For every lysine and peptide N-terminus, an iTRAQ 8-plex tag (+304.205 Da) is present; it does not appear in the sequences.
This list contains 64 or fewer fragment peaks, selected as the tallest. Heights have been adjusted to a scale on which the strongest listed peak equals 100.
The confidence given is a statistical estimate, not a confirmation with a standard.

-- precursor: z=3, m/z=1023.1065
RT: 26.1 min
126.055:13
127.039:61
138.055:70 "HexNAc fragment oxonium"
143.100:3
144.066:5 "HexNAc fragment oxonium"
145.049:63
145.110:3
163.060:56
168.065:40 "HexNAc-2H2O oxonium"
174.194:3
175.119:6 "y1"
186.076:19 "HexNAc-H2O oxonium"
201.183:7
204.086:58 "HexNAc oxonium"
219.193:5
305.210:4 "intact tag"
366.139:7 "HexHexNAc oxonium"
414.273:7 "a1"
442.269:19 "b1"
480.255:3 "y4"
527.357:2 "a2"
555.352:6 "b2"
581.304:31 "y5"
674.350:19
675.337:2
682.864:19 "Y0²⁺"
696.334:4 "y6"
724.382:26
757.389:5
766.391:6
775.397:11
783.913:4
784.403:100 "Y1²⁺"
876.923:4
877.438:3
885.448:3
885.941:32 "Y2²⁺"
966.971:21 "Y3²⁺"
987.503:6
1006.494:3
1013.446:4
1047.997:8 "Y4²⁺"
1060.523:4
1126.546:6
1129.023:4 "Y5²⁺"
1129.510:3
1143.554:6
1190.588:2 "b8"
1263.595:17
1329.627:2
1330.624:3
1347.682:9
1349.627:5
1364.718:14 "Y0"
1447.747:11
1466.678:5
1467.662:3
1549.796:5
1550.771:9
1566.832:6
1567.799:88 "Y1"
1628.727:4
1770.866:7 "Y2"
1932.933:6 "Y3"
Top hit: HLN(HexNAc2Hex8)DTFSAR, 90%
Modified residues: an N-glycan of composition HexNAc2Hex8 on N3
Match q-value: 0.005
Precursor neutral mass: 3066.298 Da
Stretches of unproven order: F6-A8

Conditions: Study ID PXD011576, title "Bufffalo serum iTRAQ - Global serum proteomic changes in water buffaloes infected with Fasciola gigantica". Taxon: Bos taurus. Sample details: material: serum; extract: abundant protein depletion (ProteoMiner), tryptic peptides. The protein sample was treated with trypsin for digestion. For these measurements the instrument was LTQ Orbitrap and fragmentation was done by HCD.